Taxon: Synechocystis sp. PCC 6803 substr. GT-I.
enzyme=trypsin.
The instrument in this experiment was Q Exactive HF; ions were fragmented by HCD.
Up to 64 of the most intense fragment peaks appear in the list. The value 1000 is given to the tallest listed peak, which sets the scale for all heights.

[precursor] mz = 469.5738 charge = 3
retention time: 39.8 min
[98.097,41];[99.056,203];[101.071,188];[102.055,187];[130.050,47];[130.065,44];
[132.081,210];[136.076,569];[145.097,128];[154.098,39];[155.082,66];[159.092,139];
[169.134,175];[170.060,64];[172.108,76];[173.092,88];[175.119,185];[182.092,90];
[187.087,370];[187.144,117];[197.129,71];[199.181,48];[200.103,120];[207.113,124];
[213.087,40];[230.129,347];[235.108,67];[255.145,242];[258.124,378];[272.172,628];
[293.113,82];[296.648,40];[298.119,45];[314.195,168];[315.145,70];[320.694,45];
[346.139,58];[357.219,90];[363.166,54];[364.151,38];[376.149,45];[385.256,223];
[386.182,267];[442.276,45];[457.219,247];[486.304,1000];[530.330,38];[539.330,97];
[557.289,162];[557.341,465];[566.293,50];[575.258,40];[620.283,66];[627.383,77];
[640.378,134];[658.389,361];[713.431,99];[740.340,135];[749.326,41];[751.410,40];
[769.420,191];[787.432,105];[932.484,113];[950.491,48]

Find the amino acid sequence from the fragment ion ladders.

Precursor record: m/z 469.5738 | charge 3+ | neutral mass 1405.700 Da.

From the C-terminus, the y series, with water plus one proton (19.018) as its origin:
y1 175.119: +156.101 = R
y2 272.172: +97.053 = P
y3 385.256: +113.084 = L/I
y4 486.304: +101.048 = T
y5 557.341: +71.037 = A
y6 658.389: +101.048 = T
y7 787.432: +129.043 = E
y8 950.491: +163.059 = Y
Interval from the last y ion to the full peptide (MH+): 456.22 = a gap of unknown composition

b series, read from the N-terminus, beginning at a proton (1.007):
b2 258.124: +257.117 = a gap consistent with A + W, or E + Q
b3 386.182: +128.058 = Q
b4 457.219: +71.037 = A
b5 620.283: +163.064 = Y
b6 749.326: +129.043 = E

That gives [257.117]QAYETATLPR; these steps do not settle the rest. L stands for leucine or isoleucine, which have the same mass.

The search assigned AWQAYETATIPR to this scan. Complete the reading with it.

AW weighs 257.116, for the gap of 257.117.
Peptide mass: 1405.699 Da (calculated).

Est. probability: 99%
Interpreted peaks: y_1 at 175.119, y_2 at 272.172, y_3 at 385.256, y_4 at 486.304, y_5 at 557.341, y_6 at 658.389, y_7 at 787.432, y_8 at 950.491, b_2 at 258.124, b_3 at 386.182, b_4 at 457.219, b_5 at 620.283, b_6 at 749.326, y_2-NH3 at 255.145, y_5-H2O at 539.330, y_6-H2O at 640.378, y_6-H2O(2+) at 320.694, y_7-H2O at 769.420, y_8-H2O at 932.484, y_10-H2O(2+) at 566.293, a_2 at 230.129, internal-TA-CO at 145.097, internal-TA-H2O at 155.082, internal-QA-CO at 172.108, internal-TA at 173.092, internal-QA at 200.103, internal-AY-CO at 207.113, internal-AY at 235.108, internal-YE at 293.113, internal-WQ at 315.145, internal-AYE-H2O at 346.139, internal-QAY at 363.166, internal-AYE at 364.151, imm. Q at 101.071, imm. E at 102.055, imm. Y at 136.076, imm. W at 159.092